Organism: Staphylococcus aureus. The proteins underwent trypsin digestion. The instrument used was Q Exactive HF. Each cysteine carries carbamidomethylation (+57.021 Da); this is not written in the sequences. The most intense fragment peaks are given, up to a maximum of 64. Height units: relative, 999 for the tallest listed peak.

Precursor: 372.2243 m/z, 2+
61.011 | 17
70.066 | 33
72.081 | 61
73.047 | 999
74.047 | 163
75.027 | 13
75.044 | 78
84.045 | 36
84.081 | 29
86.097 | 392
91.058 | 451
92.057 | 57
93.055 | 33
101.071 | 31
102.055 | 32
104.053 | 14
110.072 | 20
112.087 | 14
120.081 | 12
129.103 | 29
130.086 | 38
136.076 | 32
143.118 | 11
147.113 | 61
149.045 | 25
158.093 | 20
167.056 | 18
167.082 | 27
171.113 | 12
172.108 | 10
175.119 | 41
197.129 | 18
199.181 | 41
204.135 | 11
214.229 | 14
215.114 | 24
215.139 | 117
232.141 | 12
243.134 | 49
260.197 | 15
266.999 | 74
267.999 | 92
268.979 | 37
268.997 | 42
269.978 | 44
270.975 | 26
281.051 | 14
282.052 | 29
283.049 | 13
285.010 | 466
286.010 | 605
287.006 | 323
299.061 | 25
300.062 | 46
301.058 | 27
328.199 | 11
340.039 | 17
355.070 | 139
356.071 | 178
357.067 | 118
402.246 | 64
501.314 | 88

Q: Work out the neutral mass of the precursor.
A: Evaluating 2 × (m/z − 1.00728) gives 742.434 Da.

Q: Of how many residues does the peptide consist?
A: Length: 7 residues.

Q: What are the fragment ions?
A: y1 +R 175.119; y2 +G 232.141; y4 +GL 402.246; y5 +V 501.314; b2 +LE 243.134; y1-NH3 158.093; y2-NH3 215.114; y3-NH3 328.199; a2 215.139; imm V 72.081; imm E-H2O 84.045; imm L/I 86.097; imm E 102.055; imm R-NH3 112.087

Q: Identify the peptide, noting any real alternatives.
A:
- LEVGLGR [95%]